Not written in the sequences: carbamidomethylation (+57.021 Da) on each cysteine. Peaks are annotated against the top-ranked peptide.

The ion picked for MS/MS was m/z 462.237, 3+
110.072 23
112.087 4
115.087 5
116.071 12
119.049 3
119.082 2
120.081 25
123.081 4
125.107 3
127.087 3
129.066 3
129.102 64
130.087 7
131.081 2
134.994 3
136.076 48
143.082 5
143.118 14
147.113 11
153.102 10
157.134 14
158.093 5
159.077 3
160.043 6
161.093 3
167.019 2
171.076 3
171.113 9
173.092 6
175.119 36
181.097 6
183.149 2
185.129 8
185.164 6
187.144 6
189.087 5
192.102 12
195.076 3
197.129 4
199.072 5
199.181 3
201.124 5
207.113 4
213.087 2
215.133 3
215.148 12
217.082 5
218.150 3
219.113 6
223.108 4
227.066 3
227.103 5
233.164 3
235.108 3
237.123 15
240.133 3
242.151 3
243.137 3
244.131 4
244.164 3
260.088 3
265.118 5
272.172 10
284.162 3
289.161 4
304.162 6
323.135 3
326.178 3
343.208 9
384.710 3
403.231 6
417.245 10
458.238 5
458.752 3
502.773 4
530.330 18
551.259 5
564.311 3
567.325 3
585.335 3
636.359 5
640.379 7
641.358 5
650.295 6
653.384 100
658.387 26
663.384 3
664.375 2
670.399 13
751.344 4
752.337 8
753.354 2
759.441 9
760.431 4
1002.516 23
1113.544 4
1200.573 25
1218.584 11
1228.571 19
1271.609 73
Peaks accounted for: 175.119 = y1 +R | 343.208 = y3 +PA | 653.384 = y6 +GPR | 384.710 = y7^2 +D | 458.238 = y8^2 +F | 1002.516 = y9 +S | 1200.573 = y11 +S(-18.01)E | 1271.609 = y12 +A | 185.129 = b2 +IA | 158.093 = y1-NH3 | 326.178 = y3-NH3 | 636.359 = y6-NH3 | 1113.544 = y10-H2O | 157.134 = a2 | 112.087 = Imm-R-NH3 | 120.081 = Imm-F
Call: IAS(-18.01)ESFDGPRPAR
Reliability: weak
Not ruled out: IASE(-18.01)SFDGPRPAR, very weak; IASES(-18.01)FDGPRPAR, very weak
The fragments leave the site open.

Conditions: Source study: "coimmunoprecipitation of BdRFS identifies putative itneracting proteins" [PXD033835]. Species sampled: Brachypodium distachyon. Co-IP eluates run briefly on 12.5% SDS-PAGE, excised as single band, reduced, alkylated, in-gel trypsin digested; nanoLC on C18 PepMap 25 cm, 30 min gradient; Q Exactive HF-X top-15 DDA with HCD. The sample: material: leaf; health: healthy; extract: co-immunoprecipitation eluate, in-gel trypsin digest. The peptides result from digestion with trypsin. The peak lists were processed by MaxQuant, which moves fragments of known charge to their 1+ m/z.